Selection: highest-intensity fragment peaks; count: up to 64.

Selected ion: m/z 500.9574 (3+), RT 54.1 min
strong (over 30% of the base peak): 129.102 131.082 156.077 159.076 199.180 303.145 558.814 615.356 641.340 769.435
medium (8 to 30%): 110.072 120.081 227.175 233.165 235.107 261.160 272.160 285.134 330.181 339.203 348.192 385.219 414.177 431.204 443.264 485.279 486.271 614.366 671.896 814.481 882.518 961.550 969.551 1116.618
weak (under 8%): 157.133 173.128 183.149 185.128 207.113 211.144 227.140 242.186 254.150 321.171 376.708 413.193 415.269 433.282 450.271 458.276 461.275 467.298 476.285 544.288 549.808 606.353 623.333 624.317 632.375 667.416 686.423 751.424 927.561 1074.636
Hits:
1. SAIIFSIKPLQFH - 0.99
PTMs: none
Residues the ladder does not order: S1-A2
Ions assigned:
110.072 Imm-H
120.081 Imm-F
131.082 a2
156.077 y1
157.133 internal AI-CO
159.076 b2
183.149 internal PL-CO
185.128 internal AI
199.180 internal II-CO
207.113 internal FS-CO
211.144 internal PL
227.175 internal II
233.165 internal IF-CO
235.107 internal FS
242.186 internal IK
254.150 b3-H2O
261.160 internal IF
272.160 b3
285.134 y2-H2O
303.145 y2
321.171 y5 2+
330.181 internal IFS-H2O
339.203 internal PLQ
348.192 internal IFS
376.708 y6-NH3 2+
385.219 y6 2+
413.193 y3-H2O
414.177 y3-NH3
431.204 y3
461.275 internal IIFS
467.298 internal KPLQ
476.285 internal FSIK
485.279 y8 2+
486.271 internal PLQF
544.288 y4
549.808 y9-H2O 2+
558.814 y9 2+
606.353 y10-H2O 2+
615.356 y10 2+
624.317 y5-NH3
641.340 y5
671.896 y11 2+
769.435 y6
882.518 y7
969.551 y8
1116.618 y9

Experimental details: Derived from Homo sapiens. Fragmentation | HCD.